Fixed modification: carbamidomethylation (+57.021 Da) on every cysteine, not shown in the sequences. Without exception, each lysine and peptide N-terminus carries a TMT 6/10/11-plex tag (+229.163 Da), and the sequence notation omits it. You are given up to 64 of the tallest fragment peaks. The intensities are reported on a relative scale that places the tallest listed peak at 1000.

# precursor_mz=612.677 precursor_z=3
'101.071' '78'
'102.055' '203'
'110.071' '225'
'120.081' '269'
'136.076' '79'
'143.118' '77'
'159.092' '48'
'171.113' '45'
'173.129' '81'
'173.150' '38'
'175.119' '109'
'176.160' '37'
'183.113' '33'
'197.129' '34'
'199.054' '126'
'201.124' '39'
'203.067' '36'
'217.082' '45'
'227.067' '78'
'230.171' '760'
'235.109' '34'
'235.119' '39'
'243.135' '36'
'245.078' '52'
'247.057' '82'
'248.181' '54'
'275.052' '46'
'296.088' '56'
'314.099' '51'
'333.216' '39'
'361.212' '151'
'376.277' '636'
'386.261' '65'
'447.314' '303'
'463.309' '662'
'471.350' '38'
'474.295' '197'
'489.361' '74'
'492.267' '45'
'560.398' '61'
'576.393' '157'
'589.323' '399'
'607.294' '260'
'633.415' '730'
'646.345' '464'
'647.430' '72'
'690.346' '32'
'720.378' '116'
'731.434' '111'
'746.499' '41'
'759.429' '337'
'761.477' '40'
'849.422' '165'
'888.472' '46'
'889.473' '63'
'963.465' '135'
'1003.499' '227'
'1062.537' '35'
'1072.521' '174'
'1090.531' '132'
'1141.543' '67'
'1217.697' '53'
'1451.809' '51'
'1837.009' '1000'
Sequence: MLN[Deamidated]GLEDSIGLSK, 99%
Mods: deamidation on N3
Calculated mass: 1835.0116 Da
Intensity explained: 60%
Bond coverage: 12 of 12
Protein match: Leucine-rich PPR motif-containing protein, mitochondrial (LRPPRC, P42704)
Protein positions: 1164-1176
Protein's organism: Homo sapiens
Precursor neutral mass: 1835.009 Da
Residues the ladder does not order: none
Peak labels: [(230.171, "intact tag"), (633.415, "y4"), (463.309, "y2"), (376.277, "y1"), (646.345, "b4"), (589.323, "b3"), (759.429, "b5"), (1003.499, "b7"), (102.055, "imm(E)"), (474.295, "b2"), (1072.521, "b8-H2O"), (576.393, "y3"), (361.212, "b1"), (1090.531, "b8"), (731.434, "a5"), (173.129, "SI-CO internal"), (227.067, "ED-H2O internal"), (143.118, "GL-CO internal"), (245.078, "ED internal"), (888.472, "b6"), (171.113, "GL internal"), (217.082, "ED-CO internal"), (746.499, "y5"), (333.216, "a1"), (201.124, "SI internal"), (203.067, "DS internal"), (243.135, "LE internal"), (1062.537, "a8"), (183.113, "SI-H2O internal")]

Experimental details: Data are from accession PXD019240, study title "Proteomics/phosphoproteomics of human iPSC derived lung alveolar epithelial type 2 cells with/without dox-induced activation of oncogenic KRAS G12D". Sample: Homo sapiens. Sample conditions: strain: iPSC line with NKX2-1 GFP and SFTPC tdTomato reporters; material: iPSC-derived alveolar epithelial type 2 cells; genotype: doxycycline-inducible KRAS G12D in AAVS1; extract: whole proteome; tmt mix: doxycycline vs vehicle. Protease: trypsin. The instrument used was Q Exactive HF-X. Peaks come from MaxQuant's processed lists, in which most multiply charged fragments are given as 1+.